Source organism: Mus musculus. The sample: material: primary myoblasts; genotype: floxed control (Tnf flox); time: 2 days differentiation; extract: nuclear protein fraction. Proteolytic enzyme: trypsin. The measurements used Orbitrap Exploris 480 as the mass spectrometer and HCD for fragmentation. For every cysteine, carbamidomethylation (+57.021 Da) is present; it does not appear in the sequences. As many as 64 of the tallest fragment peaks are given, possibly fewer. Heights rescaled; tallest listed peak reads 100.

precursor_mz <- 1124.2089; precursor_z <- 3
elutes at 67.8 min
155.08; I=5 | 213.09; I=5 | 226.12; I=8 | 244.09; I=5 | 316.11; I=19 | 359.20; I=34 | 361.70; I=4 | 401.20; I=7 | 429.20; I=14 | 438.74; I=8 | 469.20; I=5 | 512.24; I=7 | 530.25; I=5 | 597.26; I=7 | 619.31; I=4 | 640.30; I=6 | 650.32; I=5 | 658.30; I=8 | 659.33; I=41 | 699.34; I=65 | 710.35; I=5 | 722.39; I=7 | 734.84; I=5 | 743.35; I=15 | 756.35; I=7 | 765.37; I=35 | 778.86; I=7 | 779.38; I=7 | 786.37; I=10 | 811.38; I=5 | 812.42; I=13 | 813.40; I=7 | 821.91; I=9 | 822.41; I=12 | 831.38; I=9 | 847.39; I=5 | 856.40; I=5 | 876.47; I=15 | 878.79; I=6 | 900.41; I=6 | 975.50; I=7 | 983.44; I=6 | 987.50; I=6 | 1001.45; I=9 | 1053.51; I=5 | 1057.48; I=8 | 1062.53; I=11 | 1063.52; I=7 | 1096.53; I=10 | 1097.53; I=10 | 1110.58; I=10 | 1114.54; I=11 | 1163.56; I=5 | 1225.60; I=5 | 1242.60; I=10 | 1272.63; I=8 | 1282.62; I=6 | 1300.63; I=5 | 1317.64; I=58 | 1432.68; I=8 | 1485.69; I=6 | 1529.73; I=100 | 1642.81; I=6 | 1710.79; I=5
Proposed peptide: EDAITQQNTIQNEAATLPDPGTSYLPQDPSR
Confidence in the match: very high, 98%
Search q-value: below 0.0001
Protein: PRKC apoptosis WT1 regulator protein (Pawr, Q925B0)
Taxon: Mus musculus
Precursor neutral mass: 3369.605 Da
Residues whose order the peaks leave open: E1-A3, N12-E13, A14-T16, P20-G21, P26-D28, P29-R31
Peak identities:
155.08; I=5 int. PG | 213.09; I=5 int. PD | 226.12; I=8 int. PQ | 244.09; I=5 int. NE | 316.11; I=19 b3 | 359.20; I=34 y3 | 361.70; I=4 unassigned | 401.20; I=7 a4 | 429.20; I=14 b4 | 438.74; I=8 unassigned | 469.20; I=5 unassigned | 512.24; I=7 b5-H2O | 530.25; I=5 b5 | 597.26; I=7 unassigned | 619.31; I=4 int. PGTSYL | 640.30; I=6 b6-H2O | 650.32; I=5 y12-H2O(2+) | 658.30; I=8 b6 | 659.33; I=41 y12(2+) | 699.34; I=65 y6 | 710.35; I=5 unassigned | 722.39; I=7 unassigned | 734.84; I=5 unassigned | 743.35; I=15 unassigned | 756.35; I=7 y14-H2O(2+) | 765.37; I=35 y14(2+) | 778.86; I=7 unassigned | 779.38; I=7 unassigned | 786.37; I=10 b7 | 811.38; I=5 unassigned | 812.42; I=13 y7 | 813.40; I=7 y15-NH3(2+) | 821.91; I=9 y15(2+) | 822.41; I=12 y15(2+)+i | 831.38; I=9 unassigned | 847.39; I=5 unassigned | 856.40; I=5 unassigned | 876.47; I=15 unassigned | 878.79; I=6 unassigned | 900.41; I=6 b8 | 975.50; I=7 y8 | 983.44; I=6 b9-H2O | 987.50; I=6 unassigned | 1001.45; I=9 b9 | 1053.51; I=5 unassigned | 1057.48; I=8 unassigned | 1062.53; I=11 y9 | 1063.52; I=7 unassigned | 1096.53; I=10 b10-H2O | 1097.53; I=10 b10-H2O+i | 1110.58; I=10 unassigned | 1114.54; I=11 b10 | 1163.56; I=5 y10 | 1225.60; I=5 unassigned | 1242.60; I=10 b11 | 1272.63; I=8 unassigned | 1282.62; I=6 unassigned | 1300.63; I=5 unassigned | 1317.64; I=58 y12 | 1432.68; I=8 y13 | 1485.69; I=6 b13 | 1529.73; I=100 y14 | 1642.81; I=6 y15 | 1710.79; I=5 b16-H2O